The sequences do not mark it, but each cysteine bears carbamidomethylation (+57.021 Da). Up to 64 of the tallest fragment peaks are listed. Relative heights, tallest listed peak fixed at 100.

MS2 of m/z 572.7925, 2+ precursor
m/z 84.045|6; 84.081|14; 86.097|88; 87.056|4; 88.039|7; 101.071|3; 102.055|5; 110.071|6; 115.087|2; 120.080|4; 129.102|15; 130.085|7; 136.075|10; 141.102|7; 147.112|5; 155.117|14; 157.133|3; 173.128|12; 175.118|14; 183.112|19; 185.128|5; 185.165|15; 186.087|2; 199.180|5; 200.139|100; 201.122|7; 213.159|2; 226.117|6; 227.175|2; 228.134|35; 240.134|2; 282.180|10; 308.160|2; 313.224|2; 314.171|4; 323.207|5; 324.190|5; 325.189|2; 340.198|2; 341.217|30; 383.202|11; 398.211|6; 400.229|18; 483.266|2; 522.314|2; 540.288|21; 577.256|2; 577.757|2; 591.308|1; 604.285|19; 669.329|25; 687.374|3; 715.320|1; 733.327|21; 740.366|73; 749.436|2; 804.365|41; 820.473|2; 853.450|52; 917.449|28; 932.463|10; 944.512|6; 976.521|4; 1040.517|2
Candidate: NLLAEGM(ox)PQR (99%)
PTMs: oxidation on M7
Formula: C47H81N15O16S
Monoisotopic mass: 1143.5706 Da
Mass error: -0.2 ppm
Intensity explained: 75%
Backbone bonds with an ion: 6 of 9
Precursor neutral mass: 1143.570 Da
Explained peaks: 200.139 = a2; 86.097 = L/I immonium; 740.366 = y7-CH4SO; 853.450 = y8-CH4SO; 804.365 = y7; 228.134 = b2; 341.217 = b3; 917.449 = y8; 669.329 = y6-CH4SO; 540.288 = y5-CH4SO; 733.327 = y6; 604.285 = y5; 400.229 = y3; 175.118 = y1; 383.202 = y3-NH3; 226.117 = int. PQ; 84.045 = E-H2O immonium; 102.055 = E immonium; 185.128 = int. LA; 323.207 = b3-H2O; 199.180 = int. LL-CO; 324.190 = b3-NH3; 87.056 = a1; 314.171 = int. LAE; 101.071 = Q immonium; 157.133 = int. LA-CO; 227.175 = int. LL; 313.224 = a3; 483.266 = y4-CH4SO; 715.320 = y6-H2O

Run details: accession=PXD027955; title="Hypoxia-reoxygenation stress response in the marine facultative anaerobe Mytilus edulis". Sample: Mytilus edulis. Sample details: material: digestive gland mitochondria; extract: phosphoprotein enrichment; treatment: hypoxia-reoxygenation (10 min anoxia, 15 min reoxygenation). enzyme=trypsin. Tandem mass spectra were obtained on Q Exactive.